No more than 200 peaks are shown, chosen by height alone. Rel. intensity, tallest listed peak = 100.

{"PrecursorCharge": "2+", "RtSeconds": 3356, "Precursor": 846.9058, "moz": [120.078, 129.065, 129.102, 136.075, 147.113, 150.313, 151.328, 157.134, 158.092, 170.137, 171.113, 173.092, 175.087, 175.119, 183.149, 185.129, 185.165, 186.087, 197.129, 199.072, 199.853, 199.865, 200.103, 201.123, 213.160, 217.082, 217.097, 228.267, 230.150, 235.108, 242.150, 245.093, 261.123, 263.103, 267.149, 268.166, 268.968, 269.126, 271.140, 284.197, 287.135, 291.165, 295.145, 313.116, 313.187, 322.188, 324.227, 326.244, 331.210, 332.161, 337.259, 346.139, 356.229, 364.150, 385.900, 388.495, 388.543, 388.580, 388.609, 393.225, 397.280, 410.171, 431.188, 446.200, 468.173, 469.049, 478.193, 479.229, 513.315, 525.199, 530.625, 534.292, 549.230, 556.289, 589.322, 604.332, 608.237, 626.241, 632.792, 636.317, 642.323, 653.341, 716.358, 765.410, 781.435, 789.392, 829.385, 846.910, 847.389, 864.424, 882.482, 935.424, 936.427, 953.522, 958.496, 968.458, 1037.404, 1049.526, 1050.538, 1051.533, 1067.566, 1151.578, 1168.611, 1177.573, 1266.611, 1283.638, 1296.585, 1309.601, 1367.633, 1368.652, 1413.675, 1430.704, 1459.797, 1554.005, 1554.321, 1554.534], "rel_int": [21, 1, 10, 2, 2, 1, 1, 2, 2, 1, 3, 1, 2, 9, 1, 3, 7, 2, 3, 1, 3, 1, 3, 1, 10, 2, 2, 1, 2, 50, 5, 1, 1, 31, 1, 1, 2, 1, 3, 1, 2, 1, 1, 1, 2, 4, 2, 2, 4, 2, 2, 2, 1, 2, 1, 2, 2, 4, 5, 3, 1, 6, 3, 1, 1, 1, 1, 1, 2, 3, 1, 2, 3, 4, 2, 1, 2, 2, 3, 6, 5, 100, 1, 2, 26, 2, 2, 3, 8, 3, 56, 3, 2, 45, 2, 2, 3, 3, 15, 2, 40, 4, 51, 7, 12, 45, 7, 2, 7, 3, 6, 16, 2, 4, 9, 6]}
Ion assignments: 175.119 = y1 +R, 322.188 = y2 +F, 393.225 = y3 +A, 556.289 = y4 +Y, 653.341 = y5 +P, 781.435 = y6 +K, 882.482 = y7 +T, 953.522 = y8 +A, 1067.566 = y9 +N, 1168.611 = y10 +T, 1283.638 = y11 +D, 642.323 = y11 2+, 1430.704 = y12 +F, 789.392 = y13 2+ +F, 263.103 = b2 +DF, 410.171 = b3 +F, 525.199 = b4 +D, 626.241 = b5 +T, 158.092 = y1-NH3, 636.317 = y5-NH3, 1050.538 = y9-NH3, 1151.578 = y10-NH3, 1266.611 = y11-NH3, 1413.675 = y12-NH3, 245.093 = b2-H2O, 608.237 = b5-H2O, 235.108 = a2, 846.910 = p 2+, 173.092 = int(AT), 186.087 = int(NA), 199.072 = int(DT-H2O), 217.082 = int(DT), 230.150 = int(TK), 261.123 = int(PY), 267.149 = int(FF-CO), 269.126 = int(TNA-H2O), 287.135 = int(TNA), 295.145 = int(FF), 332.161 = int(PYA), 346.139 = int(FDT-H2O), 364.150 = int(FDT), 478.193 = int(FDTN), 479.229 = int(PYAF), 136.075 = imm(Y), 1051.533 = y9-NH3 iso1
Match: DFFDTNATKPYAFR
How sure: 99%
Formula: C79H109N19O23; Monoisotopic mass: 1691.7944 Da; Precursor error: +1.6 ppm; Matched intensity: 72%; Bonds covered: 13 of 13; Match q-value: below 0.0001; Source protein: Aldehyde dehydrogenase (ywdH, A0A0B7GU60); Stretches of unproven order: none

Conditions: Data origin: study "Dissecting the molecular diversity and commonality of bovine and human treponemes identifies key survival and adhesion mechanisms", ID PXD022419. The sample: organism: Treponema phagedenis; material: cell pellet. The sample was digested using trypsin. Data were collected on Q Exactive.